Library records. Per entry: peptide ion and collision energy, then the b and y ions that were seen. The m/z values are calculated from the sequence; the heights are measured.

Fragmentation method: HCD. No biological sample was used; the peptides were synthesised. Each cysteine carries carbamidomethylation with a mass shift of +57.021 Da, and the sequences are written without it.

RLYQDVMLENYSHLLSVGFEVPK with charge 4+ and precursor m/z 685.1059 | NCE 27
147.113 15 y1+
217.132 7 b3++
244.166 39 y2+
338.674 8 b5++
388.208 16 b6++
453.729 10 b7++
561.314 7 b4+
613.351 9 y11++
619.345 11 y5+
676.341 100 b5+
775.410 73 b6+
795.420 33 y14++
823.410 16 y21+++
825.391 11 b13++
859.941 49 y15++
862.467 25 y8+
881.933 16 b14++
906.450 59 b7+
916.483 58 y16++
981.991 59 b16++
982.003 59 y17++

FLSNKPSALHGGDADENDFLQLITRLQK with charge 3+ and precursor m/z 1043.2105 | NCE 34
147.113 29 y1+
261.160 79 b2+
348.192 23 b3+
388.255 12 y3+
462.235 10 b4+
544.357 23 y4+
645.404 62 y5+
758.488 82 y6+
809.452 13 y13++
871.572 96 y7+
934.924 26 b18++
958.536 13 b9+
999.631 100 y8+
1008.458 15 b19++
1017.019 24 y18++
1085.548 31 y19++
1095.595 20 b10+
1112.715 50 y9+
1259.783 44 y10+
1269.651 64 y23++
1488.853 28 y12+
1617.896 16 y13+

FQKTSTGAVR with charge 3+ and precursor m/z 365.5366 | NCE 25
173.116 2 y3++
175.119 12 y1+
201.627 3 y4++
252.150 8 y5++
253.142 2 b4++
274.187 21 y2+
276.134 14 b2+
295.666 1 y6++
296.658 1 b5++
345.224 19 y3+
347.182 2 b6++
402.246 100 y4+
404.229 2 b3+
410.238 36 y8++
474.267 11 y9++
503.294 26 y5+
505.277 5 b4+
590.326 21 y6+
592.309 3 b5+
691.373 35 y7+

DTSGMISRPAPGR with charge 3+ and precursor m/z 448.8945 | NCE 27
175.119 1 y1+
217.082 8 b2+
249.145 1 y5++
327.196 1 y6++
329.193 2 y3+
361.135 1 b4+
370.712 7 y7++
400.230 1 y4+
427.254 16 y8++
492.176 1 b5+
492.774 9 y9++
497.283 6 y5+
521.285 35 y10++
564.801 100 y11++
615.325 2 y12++

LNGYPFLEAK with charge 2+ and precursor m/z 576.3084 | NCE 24
147.113 1 y1+
218.150 5 y2+
228.134 23 b2+
285.156 14 b3+
347.193 3 y3+
352.703 6 y6++
434.234 1 y7++
448.219 8 b4+
460.277 2 y4+
462.745 1 y8++
519.766 3 y9++
545.272 1 b5+
607.345 2 y5+
692.340 1 b6+
704.398 100 y6+
805.424 1 b7+
867.461 6 y7+
924.483 41 y8+
934.467 1 b8+
1005.504 1 b9+
1038.526 11 y9+

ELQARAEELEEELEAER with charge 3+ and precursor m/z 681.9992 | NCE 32
175.119 34 y1+
243.134 35 b2+
304.162 14 y2+
309.166 2 y5++
375.199 65 y3+
399.709 3 b7++
464.230 13 b8++
504.241 94 y4+
520.772 4 b9++
585.293 7 b10++
598.331 3 b5+
617.325 100 y5+
649.815 4 b11++
669.368 2 b6+
714.336 2 b12++
746.368 74 y6+
798.410 22 b7+
801.884 6 y13++
837.402 29 y14++
875.411 94 y7+
901.432 55 y15++
927.453 89 b8+
1004.453 51 y8+
1040.537 36 b9+
1117.537 7 y9+
1169.580 22 b10+
1298.622 7 b11+
1427.665 3 b12+